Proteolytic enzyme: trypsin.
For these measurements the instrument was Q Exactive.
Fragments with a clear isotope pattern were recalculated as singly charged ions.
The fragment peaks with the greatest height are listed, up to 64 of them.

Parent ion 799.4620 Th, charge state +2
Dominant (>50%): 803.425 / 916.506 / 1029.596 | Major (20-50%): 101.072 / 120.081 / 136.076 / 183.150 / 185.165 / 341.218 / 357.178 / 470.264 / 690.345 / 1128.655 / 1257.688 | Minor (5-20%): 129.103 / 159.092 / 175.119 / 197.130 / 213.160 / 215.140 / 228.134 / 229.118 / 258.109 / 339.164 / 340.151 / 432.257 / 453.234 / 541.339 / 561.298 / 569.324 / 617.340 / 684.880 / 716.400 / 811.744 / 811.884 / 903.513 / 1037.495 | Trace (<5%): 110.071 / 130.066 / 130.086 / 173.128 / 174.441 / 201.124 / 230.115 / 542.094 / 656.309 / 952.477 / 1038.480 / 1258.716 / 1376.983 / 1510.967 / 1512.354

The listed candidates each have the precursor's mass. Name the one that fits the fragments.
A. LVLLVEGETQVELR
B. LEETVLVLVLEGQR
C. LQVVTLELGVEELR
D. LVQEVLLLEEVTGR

Choice D, LVQEVLLLEEVTGR. Matching b and y ions: 2 for A, 1 for B, 4 for C and 13 for D.

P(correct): 99%
Fragment annotation: 175.119 y1, 432.257 y4, 561.298 y5, 690.345 y6, 803.425 y7, 916.506 y8, 1029.596 y9, 1128.655 y10, 1257.688 y11, 213.160 b2, 341.218 b3, 470.264 b4, 569.324 b5, 684.880 y12-17^2, 453.234 b4-17, 185.165 a2, 541.339 a5, 173.128 internal VT-28, 201.124 internal VT, 228.134 internal VQ, 229.118 internal EV, 230.115 internal QE-28, 258.109 internal QE, 339.164 internal VQE-18, 357.178 internal VQE, 101.072 immonium Q